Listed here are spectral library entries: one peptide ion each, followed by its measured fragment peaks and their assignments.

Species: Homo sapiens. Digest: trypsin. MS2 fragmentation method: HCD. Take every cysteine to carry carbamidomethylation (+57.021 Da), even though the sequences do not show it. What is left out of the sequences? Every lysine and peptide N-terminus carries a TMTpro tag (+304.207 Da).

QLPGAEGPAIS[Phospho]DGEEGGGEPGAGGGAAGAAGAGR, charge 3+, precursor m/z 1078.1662
[
138.055;0.25
141.066;0.07
141.102;0.06 internal PA-CO
155.081;0.25 internal PG
158.092;0.08 y1-NH3
168.065;0.11
169.097;0.08 internal PA
172.108;0.09
175.119;0.14 y1
187.071;0.07 internal EG
204.087;0.16
213.087;0.08
226.118;0.17 internal PGA
227.842;0.40
230.170;0.12
232.140;0.13 y2
241.082;0.07
245.113;0.06
269.124;0.07
283.140;0.08 internal PGAG
305.213;0.18 cleaved tag
323.225;0.07
340.161;0.07 internal PGAGG
355.161;0.10 internal PGAE
360.199;0.23 y4
388.288;0.07
405.278;0.07 a1
431.235;0.21 y5
433.272;0.70 b1
451.320;0.18
468.219;0.07
502.271;0.07 y6
518.361;0.13 a2
546.356;0.81 b2
549.275;0.46 y15^2+
559.293;0.25 y7
630.330;0.26 y8
700.429;0.12 b4
701.367;0.07 y9
743.471;0.11 a5
758.388;0.10 y10
771.467;0.19 b5
815.409;0.18 y11
872.431;0.52 y12
900.509;0.32 b6
943.469;0.12 y13
957.529;0.29 b7
980.823;0.07
1000.490;0.15 y14
1013.488;0.15
1019.488;0.08
1029.557;0.07
1045.825;0.07
1046.142;0.09
1097.542;1.00 y15
1125.618;0.21 b9
1227.590;0.06
1238.703;0.07 b10
1284.605;0.06
1340.627;0.07 y18
1397.647;0.14 y19
1398.656;0.15 y19 isotope
1527.696;0.08
1897.810;0.07
]
P(correct): 99%

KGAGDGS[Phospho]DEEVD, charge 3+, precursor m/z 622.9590
[
183.113;0.12
201.123;0.07
227.838;0.06
227.846;0.07
230.170;0.06
233.113;0.31 y2
241.081;0.07 internal EE-H2O
242.077;0.05
259.092;0.06 internal EE
305.213;0.06 cleaved tag
369.262;0.05 b1^2+
388.288;0.04
396.904;0.06
397.772;0.05 b2^2+
402.907;0.07
405.563;0.08
411.567;0.12
417.570;0.06
419.293;0.08
420.898;0.06
426.902;0.18
433.290;0.14 b3^2+
448.578;0.04
460.585;0.04
461.801;0.18 b4^2+
463.912;0.05
469.916;0.12
470.314;0.07
506.926;0.03
518.814;0.04
519.314;0.48 b5^2+
547.825;0.10 b6^2+
576.380;0.03
582.335;0.13 b7-H3PO4^2+
590.850;0.07
630.843;0.06
639.348;0.07
639.849;0.76 b8-H3PO4^2+
688.837;0.18 b8^2+
690.372;0.13
695.364;0.07
703.870;0.06
704.370;0.66 b9-H3PO4^2+
713.373;0.06
739.361;0.07
752.856;0.04
753.358;0.33 b9^2+
754.893;0.27
759.888;0.05
768.390;0.07
768.891;1.00 b10-H3PO4^2+
777.894;0.07
803.882;0.08
817.879;0.29 b10^2+
876.486;0.04
1117.557;0.04
1118.555;0.05
1120.561;0.04
1123.569;0.04
1247.594;0.04
1347.645;0.05
1375.640;0.06
1376.636;0.07
1381.656;0.06
]
P(correct): 99%